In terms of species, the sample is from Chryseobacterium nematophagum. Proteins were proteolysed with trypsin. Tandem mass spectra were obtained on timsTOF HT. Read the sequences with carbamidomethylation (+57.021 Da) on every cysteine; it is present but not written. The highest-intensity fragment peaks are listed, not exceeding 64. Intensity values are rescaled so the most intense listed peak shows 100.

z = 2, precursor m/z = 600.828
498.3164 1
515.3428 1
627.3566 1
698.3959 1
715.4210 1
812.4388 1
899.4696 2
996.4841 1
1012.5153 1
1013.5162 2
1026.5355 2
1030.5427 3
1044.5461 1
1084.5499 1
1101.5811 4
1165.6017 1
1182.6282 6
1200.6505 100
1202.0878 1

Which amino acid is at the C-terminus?
Arginine [R].

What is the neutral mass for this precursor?
(m/z − 1.00728) × 2 = 1199.641 Da.

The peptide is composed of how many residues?
Residues: 11.

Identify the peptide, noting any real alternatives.
VANSNAEALRR
Est. probability: 0.99
Competing matches: n/a

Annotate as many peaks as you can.
y4 (515.3428), y6 (715.4210), y9 (1030.5427), y10 (1101.5811), b10 (1026.5355), y4-NH3 (498.3164), y5-NH3 (627.3566), y6-NH3 (698.3959), y7-NH3 (812.4388), y8-NH3 (899.4696), y9-NH3 (1013.5162), y10-NH3 (1084.5499), parent (1200.6505)

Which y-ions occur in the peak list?
y4, y6, y9 and y10.

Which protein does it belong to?
Aspartate carbamoyltransferase (pyrB, A0A3M7TGF5), residues 157 to 167.

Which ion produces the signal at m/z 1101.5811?
The ion y10 gives the peak at m/z 1101.5811; it corresponds to the last 10 residues (ANSNAEALRR), charge 1+.